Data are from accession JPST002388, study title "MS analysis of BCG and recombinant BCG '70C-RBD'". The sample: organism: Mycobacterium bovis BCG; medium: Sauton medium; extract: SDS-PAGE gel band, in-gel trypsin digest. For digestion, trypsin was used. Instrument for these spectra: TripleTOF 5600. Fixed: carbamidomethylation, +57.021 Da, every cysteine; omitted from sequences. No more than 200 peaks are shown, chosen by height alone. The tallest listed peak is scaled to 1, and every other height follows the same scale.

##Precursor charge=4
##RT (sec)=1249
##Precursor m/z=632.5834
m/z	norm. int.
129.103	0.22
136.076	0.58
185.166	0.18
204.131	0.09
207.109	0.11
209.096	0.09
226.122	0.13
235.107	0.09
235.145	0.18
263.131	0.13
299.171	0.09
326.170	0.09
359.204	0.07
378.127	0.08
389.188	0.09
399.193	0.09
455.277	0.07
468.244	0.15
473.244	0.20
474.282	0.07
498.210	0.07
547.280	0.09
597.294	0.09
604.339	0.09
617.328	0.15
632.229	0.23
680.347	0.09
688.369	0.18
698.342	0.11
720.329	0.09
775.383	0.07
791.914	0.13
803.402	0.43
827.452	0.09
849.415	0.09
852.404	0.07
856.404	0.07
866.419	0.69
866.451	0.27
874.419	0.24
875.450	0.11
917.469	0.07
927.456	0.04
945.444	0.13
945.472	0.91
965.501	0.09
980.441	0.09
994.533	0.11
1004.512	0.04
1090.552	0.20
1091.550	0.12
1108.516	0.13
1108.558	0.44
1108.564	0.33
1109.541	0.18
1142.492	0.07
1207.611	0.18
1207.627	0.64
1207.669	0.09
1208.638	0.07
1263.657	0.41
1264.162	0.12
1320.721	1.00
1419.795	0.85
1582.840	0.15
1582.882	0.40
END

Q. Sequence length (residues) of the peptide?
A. 23 amino acid residues.

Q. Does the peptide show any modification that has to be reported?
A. Negative.

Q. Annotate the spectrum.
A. y2+ +GK (204.131), y4+ +YT (468.244), y5+ +E (597.294), y6+ +T (698.342), y8+ +PA (866.419), y9+ +K (994.533), y10+ +N (1108.564), y11+ +V (1207.627), y12+ +I (1320.721), y13+ +V (1419.795), y14+ +Y (1582.840), y14++ (791.914), y15++ +A (827.452), b5+ (617.328), b6+ +A (688.369), b7+ +D (803.402), b8+ +A (874.419), b9+ +A (945.472), b9++ (473.244), b10+ +Y (1108.516), b11+ +V (1207.611), b21+++ (775.383), y1-H2O+ (129.103), y8-NH3+ (849.415), y10-H2O+ (1090.552), b8-H2O+ (856.404), b9-H2O+ (927.456), a9+ (917.469), prec++ (1264.162), internal YA (235.107), internal PEV (326.170), Y immonium (136.076), y10-H2O+ isotope (1091.550), y11+ isotope (1208.638)

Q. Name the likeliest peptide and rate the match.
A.
- KPEVYADAAYVIVNKPATEYTGK, probability 99%

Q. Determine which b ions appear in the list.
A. b5, b6, b7, b8, b9, b10, b11 and b21.